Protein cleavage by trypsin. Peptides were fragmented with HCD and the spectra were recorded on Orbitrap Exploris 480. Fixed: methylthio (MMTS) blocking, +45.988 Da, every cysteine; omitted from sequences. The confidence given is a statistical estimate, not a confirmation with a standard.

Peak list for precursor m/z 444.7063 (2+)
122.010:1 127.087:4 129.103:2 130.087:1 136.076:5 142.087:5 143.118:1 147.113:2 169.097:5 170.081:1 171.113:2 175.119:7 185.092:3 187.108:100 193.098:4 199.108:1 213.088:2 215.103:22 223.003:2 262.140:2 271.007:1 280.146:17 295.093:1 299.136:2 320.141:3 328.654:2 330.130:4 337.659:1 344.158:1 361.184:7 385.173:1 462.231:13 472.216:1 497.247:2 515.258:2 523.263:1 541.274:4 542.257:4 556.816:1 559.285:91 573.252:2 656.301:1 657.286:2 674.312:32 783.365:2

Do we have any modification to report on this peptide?
Nope.

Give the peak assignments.
- y1 +R, 175.119
- y3 +GE, 361.184
- y4 +T, 462.231
- y5 +P, 559.285
- y5++, 280.146
- y6 +D, 674.312
- y6++, 337.659
- b2 +DV, 215.103
- b3 +D, 330.130
- y3-NH3, 344.158
- y5-H2O, 541.274
- y5-NH3, 542.257
- y6-H2O, 656.301
- y6-NH3, 657.286
- y6-H2O++, 328.654
- a2, 187.108
- int PT-CO, 171.113
- int DP-CO, 185.092
- int PT, 199.108
- int DP, 213.088
- int PTGE, 385.173

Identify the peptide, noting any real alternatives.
{"DVDPTGER": "99%"}

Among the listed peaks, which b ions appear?
b2 and b3.

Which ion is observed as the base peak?
m/z 187.108 is due to a2, that is, the first 2 residues (DV), charge 1+, minus CO.

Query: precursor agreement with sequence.
Referenced to the computed m/z of 444.7065, the error is -0.5 ppm.

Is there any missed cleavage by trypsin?
Zero.